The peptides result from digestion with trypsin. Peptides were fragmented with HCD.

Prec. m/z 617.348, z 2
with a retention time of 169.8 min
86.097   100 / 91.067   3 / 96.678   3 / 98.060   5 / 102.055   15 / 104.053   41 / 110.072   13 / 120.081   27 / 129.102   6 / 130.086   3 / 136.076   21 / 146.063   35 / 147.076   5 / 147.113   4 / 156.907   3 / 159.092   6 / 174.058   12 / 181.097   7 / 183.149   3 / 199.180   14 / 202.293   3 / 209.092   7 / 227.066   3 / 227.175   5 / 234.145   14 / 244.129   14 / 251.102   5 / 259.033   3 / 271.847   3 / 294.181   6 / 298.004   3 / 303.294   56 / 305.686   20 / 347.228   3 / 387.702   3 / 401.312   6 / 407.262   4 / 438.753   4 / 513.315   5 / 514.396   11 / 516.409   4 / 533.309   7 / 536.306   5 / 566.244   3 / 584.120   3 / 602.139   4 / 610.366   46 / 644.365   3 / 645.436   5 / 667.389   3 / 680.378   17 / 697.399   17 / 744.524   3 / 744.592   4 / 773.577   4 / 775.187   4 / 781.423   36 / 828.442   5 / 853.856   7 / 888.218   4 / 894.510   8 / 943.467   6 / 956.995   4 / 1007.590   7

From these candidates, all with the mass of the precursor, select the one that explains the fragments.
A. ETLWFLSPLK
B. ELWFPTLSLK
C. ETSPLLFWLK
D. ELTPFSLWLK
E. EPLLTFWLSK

Answer: E

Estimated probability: 0.99
Matched peaks:
86.097,immonium L/I
102.055,a1
120.081,immonium F
129.102,y1-H2O
130.086,y1-NH3
147.113,y1
159.092,immonium W
209.092,b2-H2O
234.145,y2
347.228,y3
438.753,y7-H2O 2+
533.309,y4
536.306,b5-H2O
680.378,y5
781.423,y6
894.510,y7
1007.590,y8